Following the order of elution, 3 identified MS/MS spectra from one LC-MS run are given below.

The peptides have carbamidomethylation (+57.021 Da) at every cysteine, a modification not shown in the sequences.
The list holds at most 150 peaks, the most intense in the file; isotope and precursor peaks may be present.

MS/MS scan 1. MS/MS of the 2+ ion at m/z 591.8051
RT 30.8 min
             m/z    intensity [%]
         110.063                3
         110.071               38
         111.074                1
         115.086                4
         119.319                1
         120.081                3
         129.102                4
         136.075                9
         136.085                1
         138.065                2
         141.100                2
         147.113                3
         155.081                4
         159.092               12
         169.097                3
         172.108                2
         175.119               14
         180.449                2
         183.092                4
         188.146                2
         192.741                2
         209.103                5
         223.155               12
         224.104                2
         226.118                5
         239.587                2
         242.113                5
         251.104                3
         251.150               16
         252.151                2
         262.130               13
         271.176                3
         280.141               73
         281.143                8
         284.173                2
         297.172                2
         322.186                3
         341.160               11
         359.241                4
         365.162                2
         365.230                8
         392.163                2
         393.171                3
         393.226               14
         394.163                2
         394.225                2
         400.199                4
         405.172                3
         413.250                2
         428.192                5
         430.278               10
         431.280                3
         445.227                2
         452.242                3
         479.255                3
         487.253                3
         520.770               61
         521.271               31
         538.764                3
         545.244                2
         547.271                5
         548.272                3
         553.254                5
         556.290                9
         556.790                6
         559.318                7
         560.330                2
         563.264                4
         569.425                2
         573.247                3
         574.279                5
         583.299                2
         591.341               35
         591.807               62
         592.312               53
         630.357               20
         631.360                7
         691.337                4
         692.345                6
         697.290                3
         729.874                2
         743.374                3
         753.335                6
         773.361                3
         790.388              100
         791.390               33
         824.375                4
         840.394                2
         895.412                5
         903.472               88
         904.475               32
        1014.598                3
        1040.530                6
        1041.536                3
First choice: AAHLCAEAALR (secure)
Chemical formula: C49H83N17O15S; Explained intensity: 79%; Neutral mass: 1181.596 Da; Order not shown by the fragments: none
Annotation:
  790.39 y7+
  903.47 y8+
  280.14 b3+
  591.81 prec++
  520.77 y9++
  592.31 prec++ isotope
  110.07 imm(H)
  791.39 y7+ isotope
  904.48 y8+ isotope
  521.27 y9++ isotope
  630.36 y6+
  251.15 internal HL
  175.12 y1+
  393.23 b4+
  262.13 b3-H2O+
  223.16 internal HL-CO
  430.28 y4+
  556.29 y10++
  365.23 a4+
  281.14 b3+ isotope
  559.32 y5+
  631.36 y6+ isotope
  1040.53 y9+
  556.79 y10++ isotope
  753.34 b7+
  209.10 internal AH
  895.41 b9+
  553.25 b5+
  115.09 a2+
  824.38 b8+
  359.24 y3+
  1041.54 y9+ isotope
  452.24 y8++
  431.28 y4+ isotope
  271.18 y2-NH3+
  322.19 internal AHL
  773.36 y7-NH3+
  394.23 b4+ isotope
  583.30 prec-NH3++
  252.15 internal HL isotope
  413.25 y4-NH3+
  111.07 imm(H) isotope

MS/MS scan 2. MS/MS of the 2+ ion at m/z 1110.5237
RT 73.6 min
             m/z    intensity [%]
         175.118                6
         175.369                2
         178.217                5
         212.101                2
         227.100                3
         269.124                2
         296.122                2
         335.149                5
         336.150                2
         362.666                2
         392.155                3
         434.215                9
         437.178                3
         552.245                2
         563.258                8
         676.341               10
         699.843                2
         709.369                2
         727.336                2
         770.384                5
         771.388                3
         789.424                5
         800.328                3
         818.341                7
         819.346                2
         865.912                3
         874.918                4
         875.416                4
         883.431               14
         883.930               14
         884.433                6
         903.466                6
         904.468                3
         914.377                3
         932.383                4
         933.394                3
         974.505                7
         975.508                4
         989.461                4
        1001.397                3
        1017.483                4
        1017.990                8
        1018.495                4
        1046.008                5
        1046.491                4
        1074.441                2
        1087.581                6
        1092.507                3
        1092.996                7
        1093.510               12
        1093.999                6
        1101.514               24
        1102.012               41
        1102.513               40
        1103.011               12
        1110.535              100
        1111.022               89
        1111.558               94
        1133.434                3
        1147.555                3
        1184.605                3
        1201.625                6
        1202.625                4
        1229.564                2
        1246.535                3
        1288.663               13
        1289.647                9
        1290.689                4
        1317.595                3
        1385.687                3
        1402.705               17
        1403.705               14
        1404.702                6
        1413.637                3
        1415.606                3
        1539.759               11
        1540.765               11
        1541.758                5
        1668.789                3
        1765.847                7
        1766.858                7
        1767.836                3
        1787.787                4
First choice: EGGPNPEHNSNLANILEVCR (secure)
Chemical formula: C91H146N30O33S; Explained intensity: 51%; Neutral mass: 2219.033 Da; Order not shown by the fragments: G3-N5
Annotation:
  1102.01 prec-NH3++
  1102.51 prec-NH3++ isotope
  1101.51 prec-H2O++
  1402.71 y12+
  883.93 y15++ isotope
  883.43 y15++
  1403.71 y12+ isotope
  1288.66 y11+
  1103.01 prec-NH3++ 2nd isotope
  1540.77 y13+ isotope
  1539.76 y13+
  676.34 y5+
  434.22 y3+
  1017.99 y18++ isotope
  563.26 y4+
  974.51 y8+
  1765.85 y15+
  818.34 b8+
  1766.86 y15+ isotope
  1087.58 y9+
  903.47 y7+
  884.43 y15++ 2nd isotope
  175.12 y1+
  1201.63 y10+
  1404.70 y12+ 2nd isotope
  1541.76 y13+ 2nd isotope
  789.42 y6+
  770.38 y13++
  335.15 y2+
  1046.01 y19++
  874.92 y15-NH3++
  975.51 y8+ isotope
  1018.50 y18++ 2nd isotope
  875.42 y15-NH3++ isotope
  1202.63 y10+ isotope
  932.38 b9+
  1017.48 y18++
  437.18 b5-H2O+
  904.47 y7+ isotope
  1668.79 y14+
  1246.54 b12+
  800.33 b8-H2O+
  914.38 b9-H2O+
  933.39 b9+ isotope
  1385.69 y12-NH3+
  1001.40 b10-H2O+
  1184.61 y10-NH3+
  227.10 internal PE
  819.35 b8+ isotope
  552.25 b6+
  212.10 internal PN
  336.15 y2+ isotope
  269.12 internal GPN

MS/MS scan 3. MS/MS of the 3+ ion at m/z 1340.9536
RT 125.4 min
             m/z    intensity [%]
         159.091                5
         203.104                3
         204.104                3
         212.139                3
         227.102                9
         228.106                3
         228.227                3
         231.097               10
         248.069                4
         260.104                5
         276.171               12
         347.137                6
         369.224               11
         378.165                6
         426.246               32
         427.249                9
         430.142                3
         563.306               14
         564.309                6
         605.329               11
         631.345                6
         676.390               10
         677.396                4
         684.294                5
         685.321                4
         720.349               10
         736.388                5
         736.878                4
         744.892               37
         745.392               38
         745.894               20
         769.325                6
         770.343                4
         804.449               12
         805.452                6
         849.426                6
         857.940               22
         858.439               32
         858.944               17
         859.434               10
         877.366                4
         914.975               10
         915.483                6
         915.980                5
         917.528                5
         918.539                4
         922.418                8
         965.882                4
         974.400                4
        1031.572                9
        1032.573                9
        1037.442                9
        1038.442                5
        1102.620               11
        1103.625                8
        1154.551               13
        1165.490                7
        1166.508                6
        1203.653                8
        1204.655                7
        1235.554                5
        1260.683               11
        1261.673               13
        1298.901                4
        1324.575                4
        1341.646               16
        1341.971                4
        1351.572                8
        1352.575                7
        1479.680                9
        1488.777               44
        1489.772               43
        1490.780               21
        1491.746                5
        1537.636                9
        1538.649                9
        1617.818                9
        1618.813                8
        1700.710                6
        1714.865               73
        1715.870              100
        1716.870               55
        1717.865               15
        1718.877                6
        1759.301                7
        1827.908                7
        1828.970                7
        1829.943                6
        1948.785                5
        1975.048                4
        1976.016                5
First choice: TEFKVDSDDQWGEYSCVFLPEPMGTANIQLHGPPR (secure)
Chemical formula: C178H262N46O57S2; Explained intensity: 82%; Neutral mass: 4019.839 Da; Order not shown by the fragments: T1-E2, K4-V5, S7-D8, G12-E13, S15-C16, F18-L19, P22-M23, P33-R35
Annotation:
  1715.87 y16+ isotope
  1714.87 y16+
  1716.87 y16+ 2nd isotope
  1488.78 y14+
  1489.77 y14+ isotope
  745.39 y14++ isotope
  744.89 y14++
  426.25 y4+
  858.44 y16++ isotope
  857.94 y16++
  1490.78 y14+ 2nd isotope
  745.89 y14++ 2nd isotope
  858.94 y16++ 2nd isotope
  1717.87 y16+ 3rd isotope
  563.31 y5+
  276.17 internal FK
  804.45 y7+
  1260.68 y12+
  369.22 y3+
  605.33 b5+
  1102.62 y10+
  231.10 b2+
  676.39 y6+
  720.35 b6+
  1031.57 y9+
  1537.64 b13+
  1617.82 y15+
  427.25 y4+ isotope
  227.10 internal PE
  1538.65 b13+ isotope
  1032.57 y9+ isotope
  1037.44 b9+
  1103.63 y10+ isotope
  1351.57 b11+
  1203.65 y11+
  922.42 b8+
  1618.81 y15+ isotope
  1352.58 b11+ isotope
  1165.49 b10+
  1204.66 y11+ isotope
  849.43 y16-NH3++
  378.17 b3+
  1700.71 b14+
  347.14 internal SCV
  769.33 b13++
  564.31 y5+ isotope
  805.45 y7+ isotope
  1038.44 b9+ isotope
  917.53 y8+
  736.39 y14-NH3++
  159.09 imm(W)
  260.10 internal CV
  248.07 internal SC
  1975.05 y18+
  974.40 b16++
  918.54 y8+ isotope
  965.88 b16-NH3++
  677.40 y6+ isotope
  203.10 a2+
  228.11 internal PE isotope

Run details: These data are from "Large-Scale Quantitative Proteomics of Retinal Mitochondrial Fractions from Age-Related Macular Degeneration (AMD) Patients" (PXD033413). Taxon: Homo sapiens. Proteins were cut into peptides with trypsin. Mass spectrometer used: Orbitrap Fusion Lumos.